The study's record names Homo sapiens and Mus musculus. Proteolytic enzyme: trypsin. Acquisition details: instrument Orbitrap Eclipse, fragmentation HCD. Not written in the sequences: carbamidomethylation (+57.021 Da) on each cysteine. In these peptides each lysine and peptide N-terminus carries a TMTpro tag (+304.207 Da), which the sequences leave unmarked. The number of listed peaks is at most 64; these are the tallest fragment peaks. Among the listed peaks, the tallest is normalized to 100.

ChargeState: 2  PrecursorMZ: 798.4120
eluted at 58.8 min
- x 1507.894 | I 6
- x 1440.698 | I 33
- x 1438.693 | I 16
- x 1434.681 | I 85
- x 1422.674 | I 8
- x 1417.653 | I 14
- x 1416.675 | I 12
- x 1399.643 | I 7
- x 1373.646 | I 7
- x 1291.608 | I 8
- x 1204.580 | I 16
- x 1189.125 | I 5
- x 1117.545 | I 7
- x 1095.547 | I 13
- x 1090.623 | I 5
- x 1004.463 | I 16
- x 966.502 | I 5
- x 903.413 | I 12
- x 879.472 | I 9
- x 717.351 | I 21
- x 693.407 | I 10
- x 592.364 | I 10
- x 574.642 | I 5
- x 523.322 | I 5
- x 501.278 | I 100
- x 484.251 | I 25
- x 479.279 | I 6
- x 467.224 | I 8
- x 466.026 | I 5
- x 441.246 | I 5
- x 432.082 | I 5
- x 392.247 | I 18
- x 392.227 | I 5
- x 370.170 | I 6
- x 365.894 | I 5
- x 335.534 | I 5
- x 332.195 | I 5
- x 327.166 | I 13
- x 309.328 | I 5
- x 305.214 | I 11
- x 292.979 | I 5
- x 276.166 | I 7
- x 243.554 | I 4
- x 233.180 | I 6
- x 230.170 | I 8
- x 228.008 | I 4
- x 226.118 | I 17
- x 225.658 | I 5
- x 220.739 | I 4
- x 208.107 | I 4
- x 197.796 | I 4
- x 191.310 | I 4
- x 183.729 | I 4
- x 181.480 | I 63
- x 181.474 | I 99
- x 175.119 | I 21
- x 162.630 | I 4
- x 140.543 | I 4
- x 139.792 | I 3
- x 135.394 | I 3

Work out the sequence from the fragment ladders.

The precursor is at m/z 798.4120, its charge is 2+, and its neutral mass is 1594.809 Da.

y series | from C-terminus | start H2O + H+ (19.018):
y1 175.119: +156.101 = R
y2 276.166: +101.047 = T
y4 501.278: +225.112 = a gap that could be P + Q
y6 717.351: +216.073 = a gap that could be D + T, or E + S
y 903.413: +186.062 = a gap that could be W, or A + D, or E + G
y 1004.463: +101.050 = T
y 1117.545: +113.082 = L/I
y 1204.580: +87.035 = S
Remainder from the last y ion to MH+: 391.24 = S with the terminal +304.21

b fragments, read from the N-terminus, starting with one proton (1.007):
b1 392.247: +391.240 = S with the terminal +304.21
b2 479.279: +87.032 = S
b3 592.364: +113.085 = L/I
b4 693.407: +101.043 = T
b 879.472: +186.065 = a gap that could be W, or A + D, or E + G
b 966.502: +87.030 = S
b 1095.547: +129.045 = E

Sequence with mass gaps: SSLT{186.065}SE{225.112}TR. L stands for leucine or isoleucine, which have the same mass.

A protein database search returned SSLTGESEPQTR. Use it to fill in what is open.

GE accounts for the 186.065 gap (calc. 186.064).
PQ accounts for the 225.112 gap (calc. 225.111).
Whole peptide: calculated 1594.812 Da, measured 1594.809.

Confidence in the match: 0.99
Peak assignments: y4 at 501.278 | y4-NH3 at 484.251 | y6 at 717.351 | y1 at 175.119 | b1 at 392.247 | y11 at 1204.580 | y9 at 1004.463 | b8 at 1095.547 | internal PQT at 327.166 | y8 at 903.413 | tag ion at 305.214 | b3 at 592.364 | b4 at 693.407 | b6 at 879.472 | y2 at 276.166 | y10 at 1117.545 | b2 at 479.279 | b7 at 966.502